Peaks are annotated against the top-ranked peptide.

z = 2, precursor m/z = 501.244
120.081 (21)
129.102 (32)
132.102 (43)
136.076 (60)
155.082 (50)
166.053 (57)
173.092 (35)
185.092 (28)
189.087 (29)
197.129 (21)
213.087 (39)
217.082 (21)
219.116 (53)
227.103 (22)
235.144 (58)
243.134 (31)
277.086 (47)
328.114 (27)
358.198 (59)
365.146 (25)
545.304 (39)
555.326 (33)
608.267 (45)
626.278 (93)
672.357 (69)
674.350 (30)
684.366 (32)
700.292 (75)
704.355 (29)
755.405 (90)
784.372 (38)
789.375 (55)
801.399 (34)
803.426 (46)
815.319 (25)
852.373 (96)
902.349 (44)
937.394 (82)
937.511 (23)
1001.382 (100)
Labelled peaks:
132.102,y1
358.198,y3
672.357,y6
801.399,y7
243.134,y2-H2O
784.372,y7-NH3
626.278,b6-H2O
852.373,b8-H2O
173.092,a2
Candidate peptides:
1. EAEGKEPEL, probability 99%
Elemental formula: C42H68N10O18 | Matched intensity: 27% | Bonds covered: 4 of 8 | Source protein: IQ calmodulin-binding motif-containing protein 1 (IQCB1, Q15051) | Protein's organism: Homo sapiens | Order not fixed by the main ion series: E1-A2, G4-E6, P7-E8

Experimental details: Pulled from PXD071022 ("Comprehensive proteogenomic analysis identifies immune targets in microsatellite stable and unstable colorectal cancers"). Sample: Homo sapiens. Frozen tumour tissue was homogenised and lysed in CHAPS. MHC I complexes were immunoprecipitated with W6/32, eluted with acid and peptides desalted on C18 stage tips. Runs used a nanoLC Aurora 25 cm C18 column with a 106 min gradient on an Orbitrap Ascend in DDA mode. Sample details: material: primary tumor tissue (rectum); clinical group: rectum adenocarcinoma; extract: HLA class I peptides (W6/32 immunoprecipitation). Proteolytic digestion was not part of the sample preparation. These spectra were measured on Orbitrap Ascend.